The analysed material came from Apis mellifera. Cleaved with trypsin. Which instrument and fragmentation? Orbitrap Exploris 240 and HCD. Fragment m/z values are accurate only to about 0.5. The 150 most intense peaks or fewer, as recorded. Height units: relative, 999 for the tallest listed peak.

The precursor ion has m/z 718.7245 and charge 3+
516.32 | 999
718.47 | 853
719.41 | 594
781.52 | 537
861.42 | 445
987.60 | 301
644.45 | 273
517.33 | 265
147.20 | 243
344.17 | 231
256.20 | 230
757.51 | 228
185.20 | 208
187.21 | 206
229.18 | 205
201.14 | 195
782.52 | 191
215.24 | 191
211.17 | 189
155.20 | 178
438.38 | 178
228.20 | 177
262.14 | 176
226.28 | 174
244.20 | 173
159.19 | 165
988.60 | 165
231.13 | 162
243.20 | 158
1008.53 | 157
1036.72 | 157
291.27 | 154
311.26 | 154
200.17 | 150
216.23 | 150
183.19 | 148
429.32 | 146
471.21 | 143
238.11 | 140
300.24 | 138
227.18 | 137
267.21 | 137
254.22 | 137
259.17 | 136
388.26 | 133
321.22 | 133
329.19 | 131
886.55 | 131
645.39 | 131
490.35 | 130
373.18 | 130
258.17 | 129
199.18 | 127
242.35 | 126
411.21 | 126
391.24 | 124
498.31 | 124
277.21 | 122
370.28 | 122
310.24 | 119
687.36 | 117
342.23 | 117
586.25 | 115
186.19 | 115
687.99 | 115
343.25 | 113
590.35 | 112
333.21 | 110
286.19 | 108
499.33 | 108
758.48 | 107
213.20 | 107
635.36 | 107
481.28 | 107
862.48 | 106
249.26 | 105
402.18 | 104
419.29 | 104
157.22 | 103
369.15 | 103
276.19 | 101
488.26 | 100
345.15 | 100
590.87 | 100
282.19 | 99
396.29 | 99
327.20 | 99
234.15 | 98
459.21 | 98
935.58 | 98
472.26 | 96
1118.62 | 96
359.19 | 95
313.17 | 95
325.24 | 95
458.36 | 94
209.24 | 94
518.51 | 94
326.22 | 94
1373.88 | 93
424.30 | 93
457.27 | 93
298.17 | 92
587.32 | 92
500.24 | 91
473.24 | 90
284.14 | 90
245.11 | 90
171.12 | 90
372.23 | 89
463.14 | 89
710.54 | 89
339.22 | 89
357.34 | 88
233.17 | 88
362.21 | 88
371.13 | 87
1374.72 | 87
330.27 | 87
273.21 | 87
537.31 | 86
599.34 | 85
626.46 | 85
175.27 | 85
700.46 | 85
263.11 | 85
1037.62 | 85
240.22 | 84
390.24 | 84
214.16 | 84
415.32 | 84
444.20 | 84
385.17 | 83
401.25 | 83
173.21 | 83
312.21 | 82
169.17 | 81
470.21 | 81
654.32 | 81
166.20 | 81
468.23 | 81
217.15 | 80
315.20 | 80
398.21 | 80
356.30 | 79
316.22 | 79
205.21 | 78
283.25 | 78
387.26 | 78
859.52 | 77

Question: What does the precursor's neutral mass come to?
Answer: That works out to 2153.152 Da: (m/z − 1.00728) × 3.

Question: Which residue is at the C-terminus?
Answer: Lysine (K)

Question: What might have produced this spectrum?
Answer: KPLVNTGAPGTMTELKPQGSK [very strong]

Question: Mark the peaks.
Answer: [(516.32, "y5"), (781.52, "b8"), (987.60, "y9"), (644.45, "y6"), (517.33, "y5 M+1"), (147.20, "y1"), (757.51, "y7"), (782.52, "b8 M+1"), (438.38, "b4"), (226.28, "b2"), (988.60, "y9 M+1"), (1036.72, "b11"), (291.27, "y3"), (311.26, "a3"), (886.55, "y8"), (645.39, "y6 M+1"), (498.31, "y5-H2O"), (758.48, "y7 M+1"), (419.29, "y4"), (234.15, "y2"), (935.58, "b10"), (1118.62, "y10"), (209.24, "b2-NH3"), (710.54, "b7"), (339.22, "b3"), (273.21, "y3-H2O"), (1037.62, "b11 M+1")]

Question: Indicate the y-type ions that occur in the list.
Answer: y1, y2, y3, y4, y5, y6, y7, y8, y9 and y10.

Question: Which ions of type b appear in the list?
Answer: b2, b3, b4, b7, b8, b10 and b11.

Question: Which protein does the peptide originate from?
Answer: Eukaryotic translation initiation factor 3 subunit G (408386, A0A7M7R2L8), residues 156 to 176.